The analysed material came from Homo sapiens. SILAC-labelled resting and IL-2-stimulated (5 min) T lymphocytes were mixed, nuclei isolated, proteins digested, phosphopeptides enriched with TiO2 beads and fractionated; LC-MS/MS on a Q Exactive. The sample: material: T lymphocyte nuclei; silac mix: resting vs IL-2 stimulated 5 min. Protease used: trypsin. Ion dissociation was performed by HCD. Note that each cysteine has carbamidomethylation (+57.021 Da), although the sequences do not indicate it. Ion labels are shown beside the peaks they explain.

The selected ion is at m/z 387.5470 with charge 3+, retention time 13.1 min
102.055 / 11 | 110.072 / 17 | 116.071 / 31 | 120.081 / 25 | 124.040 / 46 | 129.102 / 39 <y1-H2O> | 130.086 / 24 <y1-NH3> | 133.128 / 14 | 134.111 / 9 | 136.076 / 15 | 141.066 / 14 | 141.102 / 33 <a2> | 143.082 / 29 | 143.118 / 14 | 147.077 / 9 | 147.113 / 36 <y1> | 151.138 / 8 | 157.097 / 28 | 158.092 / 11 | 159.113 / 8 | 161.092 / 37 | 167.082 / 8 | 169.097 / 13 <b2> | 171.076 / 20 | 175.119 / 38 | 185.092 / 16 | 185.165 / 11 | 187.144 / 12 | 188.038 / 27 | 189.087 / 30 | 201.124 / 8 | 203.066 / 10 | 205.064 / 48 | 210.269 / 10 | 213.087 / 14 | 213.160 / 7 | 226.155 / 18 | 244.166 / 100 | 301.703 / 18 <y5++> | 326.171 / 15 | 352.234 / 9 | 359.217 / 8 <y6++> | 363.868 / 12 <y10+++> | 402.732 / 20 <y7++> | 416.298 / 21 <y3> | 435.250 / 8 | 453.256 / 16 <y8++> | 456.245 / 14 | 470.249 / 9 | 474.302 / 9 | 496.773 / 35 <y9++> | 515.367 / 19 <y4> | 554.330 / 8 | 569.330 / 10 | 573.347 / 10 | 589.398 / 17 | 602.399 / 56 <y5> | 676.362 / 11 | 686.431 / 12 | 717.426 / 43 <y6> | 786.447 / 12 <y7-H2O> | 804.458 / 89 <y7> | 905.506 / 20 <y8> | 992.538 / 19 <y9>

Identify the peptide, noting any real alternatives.
APSTSDSVRLK, 0.99